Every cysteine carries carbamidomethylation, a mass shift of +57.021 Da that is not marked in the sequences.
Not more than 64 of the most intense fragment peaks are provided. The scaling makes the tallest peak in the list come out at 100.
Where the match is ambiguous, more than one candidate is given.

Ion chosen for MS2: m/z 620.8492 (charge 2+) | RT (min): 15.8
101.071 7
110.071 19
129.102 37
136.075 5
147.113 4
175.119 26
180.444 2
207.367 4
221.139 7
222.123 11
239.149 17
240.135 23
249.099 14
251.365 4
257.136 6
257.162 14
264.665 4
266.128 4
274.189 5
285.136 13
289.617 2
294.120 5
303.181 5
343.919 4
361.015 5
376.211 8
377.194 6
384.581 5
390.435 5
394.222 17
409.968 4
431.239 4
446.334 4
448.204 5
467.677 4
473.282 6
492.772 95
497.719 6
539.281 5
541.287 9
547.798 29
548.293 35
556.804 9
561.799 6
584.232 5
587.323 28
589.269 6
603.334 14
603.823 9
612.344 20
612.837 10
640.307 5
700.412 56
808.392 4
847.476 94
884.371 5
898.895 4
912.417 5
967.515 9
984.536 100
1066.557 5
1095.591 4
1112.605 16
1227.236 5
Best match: KQHFINQAVR
Posterior probability: 99%
Modifications: none
Formula: C55H89N19O14
Monoisotopic mass: 1239.6836 Da
Precursor mass error: +0.2 ppm
Share of listed intensity explained: 69%
Precursor neutral mass: 1239.684 Da
Residues whose order the peaks leave open: Q7-A8
Annotation:
* 101.071 = Q immonium
* 110.071 = H immonium
* 175.119 = y1
* 239.149 = b2-18
* 240.135 = b2-17
* 257.162 = b2
* 274.189 = y2
* 285.136 = int(HF)
* 376.211 = b3-18
* 377.194 = b3-17
* 394.222 = b3
* 473.282 = y4
* 492.772 = y8^2
* 541.287 = b4
* 548.293 = y9-17^2
* 556.804 = y9^2
* 587.323 = y5
* 612.344 = precursor-17^2
* 700.412 = y6
* 847.476 = y7
* 967.515 = b8
* 984.536 = y8
* 1112.605 = y9

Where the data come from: Sample details: run type: standard. These are HCD spectra. The peptides are synthetic standards.